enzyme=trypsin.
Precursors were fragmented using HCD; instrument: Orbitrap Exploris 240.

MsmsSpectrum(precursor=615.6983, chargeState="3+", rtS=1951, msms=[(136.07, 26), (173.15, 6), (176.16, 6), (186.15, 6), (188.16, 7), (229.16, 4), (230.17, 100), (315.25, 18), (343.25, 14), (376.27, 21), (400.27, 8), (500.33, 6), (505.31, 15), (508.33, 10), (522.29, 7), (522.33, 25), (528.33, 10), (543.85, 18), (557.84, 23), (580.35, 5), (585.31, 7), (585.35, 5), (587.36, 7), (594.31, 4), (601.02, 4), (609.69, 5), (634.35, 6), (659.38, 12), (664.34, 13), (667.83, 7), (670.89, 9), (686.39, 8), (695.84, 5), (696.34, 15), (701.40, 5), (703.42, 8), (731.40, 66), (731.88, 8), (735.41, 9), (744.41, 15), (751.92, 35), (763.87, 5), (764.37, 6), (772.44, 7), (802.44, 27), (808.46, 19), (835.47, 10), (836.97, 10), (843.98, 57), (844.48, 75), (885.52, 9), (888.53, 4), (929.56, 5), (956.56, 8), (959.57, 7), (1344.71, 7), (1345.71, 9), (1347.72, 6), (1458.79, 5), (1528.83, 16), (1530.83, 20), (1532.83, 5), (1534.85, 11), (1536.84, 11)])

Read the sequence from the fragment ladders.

The precursor ion at m/z 615.6983 carries charge 3+, so its neutral mass is 1844.073 Da.

With water plus a proton (19.018) as the starting point, the y ladder from the C-terminus reads:
y1 376.27: +357.25 = K(+229.16)
y2 505.31: +129.04 = E
y3 634.35: +129.04 = E
y4 731.40: +97.05 = P
y5 802.44: +71.04 = A
Delta mass, final y ion to intact peptide (MH+): 1042.64 = an unread stretch

Beginning at a proton (1.007), read the b ions from the N-terminus:
b1 343.25: +342.24 = L/I with the terminal +229.16
b2 400.27: +57.02 = G
b3 528.33: +128.06 = Q
b4 585.35: +57.02 = G
b5 686.39: +101.04 = T

From b 686.39, y 802.44 and the neutral mass: 357.26 = K(+229.16)

Peptide: [TMT6plex]-IGQGTK[TMT6plex]APEEK[TMT6plex] | calculated mass: 1844.098 Da. The steps do not tell L from I, so the letters chosen there are not shown by the ladders.

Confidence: very strong
Assigned peaks: 230.17 cleaved tag, 315.25 a1, 343.25 b1, 376.27 y1, 400.27 b2, 500.33 a3, 505.31 y2, 522.33 b6^2, 528.33 b3, 557.84 b7^2, 580.35 y6^2, 585.35 b4, 587.36 int(GTK[TMT6plex]A), 609.69 p-H2O^3, 634.35 y3, 659.38 y8^2, 670.89 b9^2, 686.39 b5, 731.40 y4, 735.41 b10^2, 751.92 y10^2, 802.44 y5